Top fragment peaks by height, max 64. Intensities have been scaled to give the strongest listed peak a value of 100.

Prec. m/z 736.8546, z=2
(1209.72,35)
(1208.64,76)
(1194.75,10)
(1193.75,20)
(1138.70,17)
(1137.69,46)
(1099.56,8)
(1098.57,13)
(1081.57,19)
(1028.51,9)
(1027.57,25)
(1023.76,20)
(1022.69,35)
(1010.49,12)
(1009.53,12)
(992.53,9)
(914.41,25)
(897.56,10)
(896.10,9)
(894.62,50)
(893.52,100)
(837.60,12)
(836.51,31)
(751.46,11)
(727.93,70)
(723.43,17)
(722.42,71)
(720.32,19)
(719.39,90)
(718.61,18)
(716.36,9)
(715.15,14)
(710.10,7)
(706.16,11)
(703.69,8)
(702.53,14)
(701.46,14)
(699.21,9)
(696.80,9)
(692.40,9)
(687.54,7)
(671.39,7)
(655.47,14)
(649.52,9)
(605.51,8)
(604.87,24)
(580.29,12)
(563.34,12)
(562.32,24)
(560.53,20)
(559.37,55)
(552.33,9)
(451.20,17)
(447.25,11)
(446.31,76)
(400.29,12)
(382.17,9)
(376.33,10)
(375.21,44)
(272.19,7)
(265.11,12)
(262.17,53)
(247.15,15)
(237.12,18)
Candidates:
  YTADEGNYLALSR [confident, 99%]
Chemical formula: C64H97N17O23
Calculated monoisotopic mass: 1471.6943 Da
Precursor mass error: +0.2 ppm
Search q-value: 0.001
From protein: Carboxylic ester hydrolase (ACA1_183640, L8H9L6)
Position in protein: 324-336
Neutral mass: 1471.695 Da
Fragment assignments:
- a2, 237.12
- b2-H2O, 247.15
- y2, 262.17
- b2, 265.11
- y3, 375.21
- y3 13C, 376.33
- y4, 446.31
- y4 13C, 447.25
- b4, 451.20
- a5, 552.33
- y5, 559.37
- y5 13C, 560.53
- b5-H2O, 562.32
- b5, 580.29
- y11²⁺, 604.87
- y12²⁺, 655.47
- y6, 722.42
- y6 13C, 723.43
- precursor-H2O²⁺, 727.93
- b7, 751.46
- y7, 836.51
- y7 13C, 837.60
- y8, 893.52
- y8 13C, 894.62
- b8, 914.41
- b9-H2O, 1009.53
- b9-NH3, 1010.49
- y9, 1022.69
- y9 13C, 1023.76
- b9, 1027.57
- b9 13C, 1028.51
- b10-NH3, 1081.57
- b10, 1098.57
- b10 13C, 1099.56
- y10, 1137.69
- y10 13C, 1138.70
- y11, 1208.64
- y11 13C, 1209.72

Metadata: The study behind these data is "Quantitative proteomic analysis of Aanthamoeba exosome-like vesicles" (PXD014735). The sample derives from Acanthamoeba castellanii. Conditions of this sample: strain: ATCC 30010; material: extracellular vesicles from culture supernatant; medium: PYG medium (proteose peptone yeast extract glucose); extract: exosome-like vesicle protein, trypsin digest, desalted. enzyme=trypsin. Fragmentation was carried out by CID, with LTQ Orbitrap as the instrument. Low-resolution MS/MS; allow 0.5 m/z on fragment masses.